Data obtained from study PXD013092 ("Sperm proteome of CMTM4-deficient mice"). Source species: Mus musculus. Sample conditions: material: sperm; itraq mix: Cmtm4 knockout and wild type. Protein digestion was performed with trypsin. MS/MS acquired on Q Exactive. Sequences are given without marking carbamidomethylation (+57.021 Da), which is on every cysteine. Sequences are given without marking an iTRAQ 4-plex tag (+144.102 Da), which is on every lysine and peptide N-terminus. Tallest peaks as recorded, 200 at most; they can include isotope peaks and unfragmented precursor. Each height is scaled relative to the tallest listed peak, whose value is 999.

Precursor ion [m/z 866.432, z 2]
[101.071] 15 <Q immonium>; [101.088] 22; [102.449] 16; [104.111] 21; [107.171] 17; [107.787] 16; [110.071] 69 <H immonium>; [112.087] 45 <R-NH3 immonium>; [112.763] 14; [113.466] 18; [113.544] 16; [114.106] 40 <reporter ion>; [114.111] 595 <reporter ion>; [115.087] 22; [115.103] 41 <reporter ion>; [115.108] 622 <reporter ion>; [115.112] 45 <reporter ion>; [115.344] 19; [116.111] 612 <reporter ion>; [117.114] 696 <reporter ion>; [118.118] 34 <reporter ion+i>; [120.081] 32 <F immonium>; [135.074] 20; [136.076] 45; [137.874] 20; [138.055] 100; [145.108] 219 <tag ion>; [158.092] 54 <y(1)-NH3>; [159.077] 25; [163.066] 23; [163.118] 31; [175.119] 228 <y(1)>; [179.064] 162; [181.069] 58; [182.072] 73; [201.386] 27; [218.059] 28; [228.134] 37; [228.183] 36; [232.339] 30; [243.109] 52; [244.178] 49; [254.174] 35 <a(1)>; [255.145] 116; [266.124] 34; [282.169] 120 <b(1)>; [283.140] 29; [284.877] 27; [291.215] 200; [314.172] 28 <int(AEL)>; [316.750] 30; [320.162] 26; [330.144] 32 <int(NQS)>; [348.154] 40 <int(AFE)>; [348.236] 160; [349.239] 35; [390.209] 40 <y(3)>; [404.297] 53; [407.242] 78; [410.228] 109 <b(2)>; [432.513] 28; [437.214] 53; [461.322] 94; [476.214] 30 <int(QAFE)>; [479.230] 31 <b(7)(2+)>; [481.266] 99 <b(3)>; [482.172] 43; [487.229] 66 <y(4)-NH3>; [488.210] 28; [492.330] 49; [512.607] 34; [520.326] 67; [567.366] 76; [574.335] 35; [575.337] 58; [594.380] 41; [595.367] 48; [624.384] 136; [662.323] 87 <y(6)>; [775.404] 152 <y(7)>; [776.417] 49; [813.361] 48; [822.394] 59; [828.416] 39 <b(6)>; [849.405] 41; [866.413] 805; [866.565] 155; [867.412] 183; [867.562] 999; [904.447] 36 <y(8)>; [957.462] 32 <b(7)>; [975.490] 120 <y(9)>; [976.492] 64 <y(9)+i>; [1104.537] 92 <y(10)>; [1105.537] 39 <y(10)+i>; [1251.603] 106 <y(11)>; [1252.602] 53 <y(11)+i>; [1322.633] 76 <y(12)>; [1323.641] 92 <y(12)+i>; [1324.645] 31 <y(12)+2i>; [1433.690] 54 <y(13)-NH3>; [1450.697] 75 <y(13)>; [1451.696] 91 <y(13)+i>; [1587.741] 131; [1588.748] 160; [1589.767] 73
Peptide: HQAFEAELSANQSR [firm, 99%]
Modifications: only the fixed ones; Bond coverage: 10 of 13; From protein: Spectrin alpha chain, non-erythrocytic 1 (Sptan1, P16546); Taxon: Mus musculus; Residues the ladder does not order: S9-N11, Q12-S13